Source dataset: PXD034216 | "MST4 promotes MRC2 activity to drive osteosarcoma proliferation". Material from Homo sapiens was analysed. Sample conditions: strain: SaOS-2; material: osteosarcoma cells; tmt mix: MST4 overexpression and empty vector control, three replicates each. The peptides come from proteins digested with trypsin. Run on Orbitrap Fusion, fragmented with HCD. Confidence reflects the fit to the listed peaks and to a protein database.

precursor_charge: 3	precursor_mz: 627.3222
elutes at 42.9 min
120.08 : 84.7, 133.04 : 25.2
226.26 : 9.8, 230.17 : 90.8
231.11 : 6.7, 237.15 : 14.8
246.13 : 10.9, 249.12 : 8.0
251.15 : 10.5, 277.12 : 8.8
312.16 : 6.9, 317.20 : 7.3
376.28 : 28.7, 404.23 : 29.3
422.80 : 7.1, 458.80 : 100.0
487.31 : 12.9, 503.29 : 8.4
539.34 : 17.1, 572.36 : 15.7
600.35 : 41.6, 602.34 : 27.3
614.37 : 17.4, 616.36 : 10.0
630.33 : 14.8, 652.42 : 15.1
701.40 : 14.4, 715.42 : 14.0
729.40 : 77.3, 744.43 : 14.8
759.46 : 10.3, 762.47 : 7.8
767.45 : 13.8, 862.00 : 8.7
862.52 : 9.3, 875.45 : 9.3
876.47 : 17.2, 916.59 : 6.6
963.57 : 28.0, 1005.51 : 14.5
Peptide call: (tmt)-SSPVEFEC(cam)IN(-nh3)EK(tmt)
Chance of being right: 75%
Precursor neutral mass: 1878.945 Da
Marked peaks: 120.08 (Imm-F) | 133.04 (Imm-C(cam)) | 230.17 (whole tag) | 249.12 (EF-28 internal) | 277.12 (EF internal) | 317.20 (b1) | 376.28 (y1) | 404.23 (b2) | 487.31 (y2-18) | 572.36 (a4) | 600.35 (b4) | 602.34 (y3) | 701.40 (a5) | 715.42 (y4) | 729.40 (b5) | 875.45 (y5) | 876.47 (b6) | 1005.51 (b7)